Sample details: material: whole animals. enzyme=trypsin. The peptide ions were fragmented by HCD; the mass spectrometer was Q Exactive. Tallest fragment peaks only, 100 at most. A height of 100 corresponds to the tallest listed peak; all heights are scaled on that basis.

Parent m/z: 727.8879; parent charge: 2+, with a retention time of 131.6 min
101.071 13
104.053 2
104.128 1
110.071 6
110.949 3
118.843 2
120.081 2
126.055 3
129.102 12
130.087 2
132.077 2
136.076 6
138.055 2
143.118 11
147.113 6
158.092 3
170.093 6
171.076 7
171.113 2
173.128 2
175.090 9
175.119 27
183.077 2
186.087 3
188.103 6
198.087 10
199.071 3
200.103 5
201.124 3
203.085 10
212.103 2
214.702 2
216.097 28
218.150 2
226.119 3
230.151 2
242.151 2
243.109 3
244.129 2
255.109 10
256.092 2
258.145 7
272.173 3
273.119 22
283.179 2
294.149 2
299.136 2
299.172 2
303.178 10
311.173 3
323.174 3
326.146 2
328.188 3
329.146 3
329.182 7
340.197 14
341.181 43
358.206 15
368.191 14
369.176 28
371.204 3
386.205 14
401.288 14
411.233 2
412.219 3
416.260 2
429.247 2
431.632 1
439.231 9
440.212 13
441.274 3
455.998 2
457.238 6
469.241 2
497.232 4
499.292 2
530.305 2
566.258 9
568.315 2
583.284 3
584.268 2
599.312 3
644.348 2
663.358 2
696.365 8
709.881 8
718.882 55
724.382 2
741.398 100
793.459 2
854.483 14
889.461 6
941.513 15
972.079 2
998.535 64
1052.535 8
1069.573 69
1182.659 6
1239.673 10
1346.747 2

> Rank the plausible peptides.
QSGIAGSLPNNIQR
Match probability: 99%

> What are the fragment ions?
175.119 (y1) | 303.178 (y2) | 416.260 (y3) | 530.305 (y4) | 644.348 (y5) | 741.398 (y6) | 854.483 (y7) | 941.513 (y8) | 998.535 (y9) | 1069.573 (y10) | 1182.659 (y11) | 1239.673 (y12) | 216.097 (b2) | 273.119 (b3) | 386.205 (b4) | 457.238 (b5) | 158.092 (y1-17) | 198.087 (b2-18) | 199.071 (b2-17) | 255.109 (b3-18) | 256.092 (b3-17) | 368.191 (b4-18) | 369.176 (b4-17) | 439.231 (b5-18) | 440.212 (b5-17) | 497.232 (b6-17) | 583.284 (b7-18) | 584.268 (b7-17) | 696.365 (b8-18) | 101.071 (a1) | 188.103 (a2) | 358.206 (a4) | 429.247 (a5) | 718.882 (parent-18(2+)) | 143.118 (int GI-28) | 171.113 (int GI) | 173.128 (int SL-28) | 201.124 (int SL) | 212.103 (int PN) | 242.151 (int IQ) | 258.145 (int SGI) | 299.172 (int GIAG) | 326.146 (int PNN) | 329.182 (int SGIA) | 412.219 (int SLPN)

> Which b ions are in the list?
b2, b3, b4 and b5.

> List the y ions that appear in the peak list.
y1, y2, y3, y4, y5, y6, y7, y8, y9, y10, y11 and y12.

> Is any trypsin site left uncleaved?
No missed cleavages.